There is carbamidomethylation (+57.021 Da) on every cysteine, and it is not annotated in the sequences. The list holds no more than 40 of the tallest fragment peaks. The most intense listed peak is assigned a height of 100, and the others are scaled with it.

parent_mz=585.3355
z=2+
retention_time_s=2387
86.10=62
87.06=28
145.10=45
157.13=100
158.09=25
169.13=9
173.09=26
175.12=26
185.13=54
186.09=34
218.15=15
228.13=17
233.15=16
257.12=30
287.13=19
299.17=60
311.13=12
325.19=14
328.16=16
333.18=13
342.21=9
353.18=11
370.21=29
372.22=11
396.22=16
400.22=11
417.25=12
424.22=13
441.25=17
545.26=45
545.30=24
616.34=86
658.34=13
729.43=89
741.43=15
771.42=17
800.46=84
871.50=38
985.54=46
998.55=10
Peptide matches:
1) ALNAALAQIER (prob. 0.99)
PTMs: none | Theoretical neutral mass: 1168.6564 Da | Error: +0.0 ppm | Explained intensity: 76% | Bond coverage: 8 of 10 | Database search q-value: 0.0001 | From protein: Protein RecA (recA, P74737) | Taxon: Synechocystis sp. | Stretches of unproven order: A1-L2, I9-E10
Interpreted peaks: a2 = 157.13, y6 = 729.43, y5 = 616.34, y7 = 800.46, immonium L/I = 86.10, b3 = 299.17, b2 = 185.13, y9 = 985.54, y8 = 871.50, internal-NA = 186.09, internal-NAA = 257.12, b4 = 370.21, immonium N = 87.06, y1 = 175.12, y1-NH3 = 158.09, y4 = 545.30, y2-NH3 = 287.13, b5 = 441.25, internal-LN = 228.13, b5-NH3 = 424.22, y3 = 417.25, b4-NH3 = 353.18, y3-NH3 = 400.22, a4 = 342.21

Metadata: Source organism: Synechocystis sp. PCC 6803 substr. GT-I. Recorded for this sample: strain: PCC 6803 substrain GT-I; material: cells; medium: BG-11; setting: turbidostat photobioreactor, artificial day-night light regime, 7% CO2. Cleavage enzyme: trypsin. The peptide ions were fragmented by HCD; the mass spectrometer was Q Exactive HF.